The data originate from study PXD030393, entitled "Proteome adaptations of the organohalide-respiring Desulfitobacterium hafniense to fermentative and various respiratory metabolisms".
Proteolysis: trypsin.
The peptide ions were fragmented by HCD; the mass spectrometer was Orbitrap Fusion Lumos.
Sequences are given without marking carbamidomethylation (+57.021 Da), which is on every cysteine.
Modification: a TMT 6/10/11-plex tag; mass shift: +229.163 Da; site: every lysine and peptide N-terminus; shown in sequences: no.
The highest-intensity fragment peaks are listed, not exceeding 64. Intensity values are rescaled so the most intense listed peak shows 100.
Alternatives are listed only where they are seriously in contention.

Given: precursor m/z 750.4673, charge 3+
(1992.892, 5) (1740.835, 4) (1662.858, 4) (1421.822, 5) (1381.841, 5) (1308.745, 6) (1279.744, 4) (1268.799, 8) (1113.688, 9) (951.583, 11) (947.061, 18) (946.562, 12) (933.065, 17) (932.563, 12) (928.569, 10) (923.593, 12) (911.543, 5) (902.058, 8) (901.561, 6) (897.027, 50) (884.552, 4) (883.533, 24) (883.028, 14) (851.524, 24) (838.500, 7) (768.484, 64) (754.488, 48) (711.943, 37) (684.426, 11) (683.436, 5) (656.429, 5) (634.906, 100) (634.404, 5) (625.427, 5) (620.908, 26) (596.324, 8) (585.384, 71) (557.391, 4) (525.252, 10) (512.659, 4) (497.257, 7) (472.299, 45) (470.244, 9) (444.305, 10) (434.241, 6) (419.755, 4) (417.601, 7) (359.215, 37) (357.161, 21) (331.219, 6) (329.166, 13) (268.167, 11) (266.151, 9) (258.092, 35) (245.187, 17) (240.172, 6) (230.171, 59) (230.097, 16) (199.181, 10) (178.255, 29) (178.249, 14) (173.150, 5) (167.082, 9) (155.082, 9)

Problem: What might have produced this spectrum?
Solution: EILPTQKPGLPCVLLL (prob. 0.99)

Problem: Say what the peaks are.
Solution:
ion	m/z
PG internal	155.082
PC-CO internal	230.097
whole tag	230.171
y2	245.187
PC internal	258.092
PGL internal	268.167
a1	331.219
PCV internal	357.161
b1	359.215
a2	444.305
LPCV internal	470.244
b2	472.299
PGLPC internal	525.252
a3	557.391
b3	585.384
KPGL internal	625.427
b7(2+)	634.906
b8(2+)	683.436
PTQK internal	684.426
b9(2+)	711.943
b10(2+)	768.484
PTQKPG internal	838.500
b12(2+)	897.027
b6	911.543
b13(2+)	946.562
b13(2+) isotope	947.061
b7	1268.799

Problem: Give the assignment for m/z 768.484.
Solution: For m/z 768.484, the assignment is b10(2+): the first 10 residues (EILPTQKPGL), charge 2+.

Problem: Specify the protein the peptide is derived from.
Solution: Succinate--CoA ligase (ADP-forming) (Dhaf_3089, B8G051), residues 347 to 362.

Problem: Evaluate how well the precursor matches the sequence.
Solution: Error +7.4 ppm vs. calculated m/z 750.4618.

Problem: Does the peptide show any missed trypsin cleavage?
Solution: No missed sites.